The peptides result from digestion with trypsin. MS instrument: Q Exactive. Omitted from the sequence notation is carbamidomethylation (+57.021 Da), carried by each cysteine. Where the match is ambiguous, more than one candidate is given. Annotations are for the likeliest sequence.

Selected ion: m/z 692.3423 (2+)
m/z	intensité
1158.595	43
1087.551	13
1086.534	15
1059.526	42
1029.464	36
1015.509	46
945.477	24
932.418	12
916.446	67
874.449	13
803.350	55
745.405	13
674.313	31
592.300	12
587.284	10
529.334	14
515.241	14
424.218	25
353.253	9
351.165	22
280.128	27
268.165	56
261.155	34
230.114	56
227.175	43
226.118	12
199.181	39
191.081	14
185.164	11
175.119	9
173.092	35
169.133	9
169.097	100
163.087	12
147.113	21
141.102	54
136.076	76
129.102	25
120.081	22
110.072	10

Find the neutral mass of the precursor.
1382.670 Da, where the mass equals 2 times (m/z − 1.00728).

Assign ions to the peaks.
ion	m/z
y1 +K	147.113
y2 +N	261.155
y3 +Y	424.218
y4 +Y	587.284
y5 +S	674.313
y6 +E	803.350
y7 +I	916.446
y8 +V	1015.509
y9 +A	1086.534
y10^2 +P	592.300
y1-H2O	129.102
b3-H2O	280.128
b4-H2O	351.165
a2	173.092
int. AP-CO	141.102
int. AP	169.097
int. PAV	268.165
immonium Y	136.076

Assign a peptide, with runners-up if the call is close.
EAPAVIESYYNK [0.99]

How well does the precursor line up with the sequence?
The calculated m/z comes out at 692.3432, for an error of -1.3 ppm.

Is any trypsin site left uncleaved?
No site was missed.

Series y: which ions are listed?
y1, y2, y3, y4, y5, y6, y7, y8, y9 and y10.